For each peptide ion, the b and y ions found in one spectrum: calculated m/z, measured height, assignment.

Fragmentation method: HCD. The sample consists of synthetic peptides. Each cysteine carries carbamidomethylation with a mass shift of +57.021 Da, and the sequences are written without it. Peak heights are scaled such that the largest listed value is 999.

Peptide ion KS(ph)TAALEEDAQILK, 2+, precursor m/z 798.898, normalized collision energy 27
147.113	489	y1
260.197	829	y2
296.101	276	b2
373.281	276	y3
539.223	149	b5
572.377	638	y5
612.761	234	b11^2+
652.307	234	b6
687.404	234	y6
781.349	213	b7
816.446	446	y7
945.489	829	y8
1025.419	255	b9
1058.573	999	y9
1129.610	871	y10
1200.647	276	y11
1224.514	361	b11
1301.695	723	y12
1337.599	276	b12
1450.682	170	b13
1468.693	276	y13

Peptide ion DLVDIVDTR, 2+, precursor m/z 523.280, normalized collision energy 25
175.119	10	y1
229.118	639	b2
276.167	130	y2
302.177	10	y5^2+
328.187	180	b3
391.194	100	y3
409.224	100	y7^2+
443.214	160	b4
490.262	310	y4
556.298	60	b5
603.346	250	y5
655.366	10	b6
718.373	999	y6
817.441	609	y7

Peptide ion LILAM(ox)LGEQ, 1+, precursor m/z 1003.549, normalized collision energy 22
227.175	10	b2
333.140	20	y3
340.259	30	b3
411.297	60	b4
446.225	140	y4
558.332	669	b5
593.260	450	y5
664.297	380	y6
671.416	719	b6
728.438	310	b7
777.381	430	y7
857.480	999	b8
890.465	10	y8

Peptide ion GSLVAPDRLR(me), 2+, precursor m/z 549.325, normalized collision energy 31
145.061	50	b2
189.135	390	y1
258.145	689	b3
302.219	999	y2
335.703	280	y5^2+
357.213	330	b4
371.222	370	y6^2+
420.756	200	y7^2+
428.250	110	b5
458.320	360	y3
477.298	260	y8^2+
670.399	360	y5
741.437	260	y6
840.505	100	y7

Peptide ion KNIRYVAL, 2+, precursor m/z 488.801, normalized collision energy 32
132.102	280	y1
203.139	210	y2
243.145	20	b2
256.669	20	b4^2+
338.200	40	b5^2+
387.735	190	b6^2+
423.253	120	b7^2+
512.330	40	b4
621.372	130	y5
675.394	60	b5
734.456	280	y6
774.462	190	b6
845.499	230	b7
848.499	999	y7

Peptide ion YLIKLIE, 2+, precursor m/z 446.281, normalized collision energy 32
148.060	739	y1
261.145	250	y2
277.155	659	b2
374.229	150	y3
390.239	210	b3
502.324	609	y4
518.334	110	b4
615.408	999	y5
631.418	410	b5
728.492	200	y6
744.502	90	b6

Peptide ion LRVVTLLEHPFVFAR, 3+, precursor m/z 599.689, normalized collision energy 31
175.119	70	y1
270.192	20	b2
341.734	10	b6^2+
368.711	270	y6^2+
393.224	40	y3
398.276	10	b7^2+
437.240	140	y7^2+
462.797	10	b8^2+
492.293	120	y4
501.761	10	y8^2+
531.327	350	b9^2+
558.303	10	y9^2+
569.377	30	b5
579.853	20	b10^2+
639.361	150	y5
653.388	50	b11^2+
665.369	20	y11^2+
682.461	140	b6
702.922	40	b12^2+
714.904	10	y12^2+
736.414	999	y6
764.438	30	y13^2+
776.456	20	b13^2+
795.545	130	b7
811.974	20	b14^2+
873.473	80	y7
924.588	599	b8
1002.516	40	y8
1061.647	140	b9

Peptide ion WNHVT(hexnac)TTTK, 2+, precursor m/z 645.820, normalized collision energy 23
301.130	290	b2
438.188	300	b3
495.759	999	y7^2+
537.257	270	b4
552.780	110	y8^2+
754.383	300	y5
853.451	300	y6
990.510	350	y7

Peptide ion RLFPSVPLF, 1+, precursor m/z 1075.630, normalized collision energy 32
270.192	190	b2
376.223	999	y3
417.261	619	b3
601.346	490	b5
659.376	330	y6
700.414	749	b6
806.445	270	y7
910.551	519	b8

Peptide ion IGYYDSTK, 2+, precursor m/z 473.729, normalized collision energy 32
147.113	50	y1
171.113	130	b2
248.160	80	y2
334.176	10	b3
335.193	190	y3
388.677	20	y6^2+
450.219	170	y4
613.283	290	y5
776.346	260	y6
833.368	999	y7

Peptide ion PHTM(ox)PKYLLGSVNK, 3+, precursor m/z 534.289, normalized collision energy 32
131.081	22	y2^2+
147.113	666	y1
235.119	999	b2
261.156	833	y2
309.184	44	y6^2+
336.167	55	b3
354.679	78	b6^2+
360.224	122	y3
436.210	211	b7^2+
447.256	178	y4
483.202	322	b4
492.752	122	b8^2+
504.278	866	y5
549.294	67	b9^2+
559.832	122	y10^2+
617.362	788	y6
621.321	44	b11^2+
633.350	67	y11^2+
683.874	278	y12^2+
708.350	233	b6
730.446	477	y7
752.403	222	y13^2+
893.509	377	y8
1021.604	55	y9
1118.657	211	y10